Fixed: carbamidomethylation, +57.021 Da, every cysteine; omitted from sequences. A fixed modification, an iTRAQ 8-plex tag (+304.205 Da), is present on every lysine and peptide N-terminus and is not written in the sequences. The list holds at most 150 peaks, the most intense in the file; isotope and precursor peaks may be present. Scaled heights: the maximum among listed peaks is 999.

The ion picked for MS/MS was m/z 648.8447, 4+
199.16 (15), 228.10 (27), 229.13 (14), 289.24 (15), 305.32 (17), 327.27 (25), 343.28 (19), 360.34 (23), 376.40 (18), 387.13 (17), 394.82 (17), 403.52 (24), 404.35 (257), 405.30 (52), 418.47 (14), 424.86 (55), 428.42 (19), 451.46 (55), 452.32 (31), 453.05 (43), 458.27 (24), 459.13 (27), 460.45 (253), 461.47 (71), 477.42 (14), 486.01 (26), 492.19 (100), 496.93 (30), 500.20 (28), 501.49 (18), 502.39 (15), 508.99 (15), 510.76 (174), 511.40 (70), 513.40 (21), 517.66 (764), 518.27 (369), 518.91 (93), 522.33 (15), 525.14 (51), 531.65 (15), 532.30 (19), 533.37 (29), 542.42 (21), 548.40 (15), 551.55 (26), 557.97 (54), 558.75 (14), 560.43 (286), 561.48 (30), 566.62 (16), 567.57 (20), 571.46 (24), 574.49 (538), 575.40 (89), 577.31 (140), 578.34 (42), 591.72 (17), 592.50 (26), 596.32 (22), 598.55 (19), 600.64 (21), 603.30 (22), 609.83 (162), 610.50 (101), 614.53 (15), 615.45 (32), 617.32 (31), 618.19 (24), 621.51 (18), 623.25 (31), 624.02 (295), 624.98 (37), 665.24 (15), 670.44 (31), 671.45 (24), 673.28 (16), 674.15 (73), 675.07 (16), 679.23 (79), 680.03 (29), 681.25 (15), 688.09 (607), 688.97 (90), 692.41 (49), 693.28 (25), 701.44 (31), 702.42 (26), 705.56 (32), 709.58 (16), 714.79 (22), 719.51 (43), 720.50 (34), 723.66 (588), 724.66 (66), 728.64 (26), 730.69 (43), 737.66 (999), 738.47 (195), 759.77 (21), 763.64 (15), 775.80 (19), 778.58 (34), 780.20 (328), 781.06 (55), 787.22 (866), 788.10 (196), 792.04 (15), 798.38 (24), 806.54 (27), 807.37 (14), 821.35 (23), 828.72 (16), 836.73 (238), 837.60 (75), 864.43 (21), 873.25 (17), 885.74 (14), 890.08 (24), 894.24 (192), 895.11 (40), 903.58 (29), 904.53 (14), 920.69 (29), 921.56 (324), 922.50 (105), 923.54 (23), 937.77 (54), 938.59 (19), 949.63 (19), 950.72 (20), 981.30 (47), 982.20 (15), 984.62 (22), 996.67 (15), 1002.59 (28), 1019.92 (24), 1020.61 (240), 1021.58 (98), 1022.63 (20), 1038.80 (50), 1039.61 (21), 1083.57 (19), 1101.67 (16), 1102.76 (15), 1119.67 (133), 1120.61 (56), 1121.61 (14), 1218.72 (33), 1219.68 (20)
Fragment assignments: 577.31 -> y5+, 692.41 -> y6+ +D, 460.45 -> y8++ +AR, 574.49 -> y10++ +LD, 624.02 -> y11++ +V, 688.09 -> y12++ +Q, 737.66 -> y13++ +V, 492.19 -> y13+++, 787.22 -> y14++ +V, 836.73 -> y15++ +V, 894.24 -> y16++ +D, 404.35 -> b1+ +V, 719.51 -> b4+ +IDS, 806.54 -> b5+ +S, 921.56 -> b6+ +D, 1020.61 -> b7+ +V, 1119.67 -> b8+ +V, 1218.72 -> b9+ +V, 723.66 -> b11++ +QV, 780.20 -> b12++ +L, 701.44 -> b4-H2O+, 903.58 -> b6-H2O+, 1002.59 -> b7-H2O+, 517.66 -> y9++ or b2+, 560.43 -> b8++ or y5-NH3+, 405.30 -> b1+ iso1, 578.34 -> y5+ iso1, 693.28 -> y6+ iso1, 807.37 -> b5+ iso1, 904.53 -> b6-H2O+ iso1, 922.50 -> b6+ iso1, 1021.58 -> b7+ iso1, 1120.61 -> b8+ iso1, 1219.68 -> b9+ iso1
Peptide call: VIDSSDVVVQVLDARDPM(+15.99)GTR
Estimated probability: 0.99
Molecular formula: C102[13C]7H186N31[15N]O38S; Mass error: -1.3 ppm; Source protein: Nucleolar GTP-binding protein 2 (Gnl2, F7ENI9); Precursor neutral mass: 2591.350 Da; Residues the ladder does not order: I2-S4, A14-R15, P17-R21

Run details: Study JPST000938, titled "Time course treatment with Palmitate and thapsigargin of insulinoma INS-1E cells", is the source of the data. The sample was prepared from Rattus rattus. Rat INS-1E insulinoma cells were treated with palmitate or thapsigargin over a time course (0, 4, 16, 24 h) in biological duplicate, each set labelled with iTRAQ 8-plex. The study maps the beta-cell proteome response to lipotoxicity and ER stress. Experimental condition: material: INS-1E insulinoma cells; strain: INS-1E. The digestion used trypsin. Acquired on LTQ Orbitrap Velos with CID. Fragment masses are of low resolution, good to about 0.5 m/z.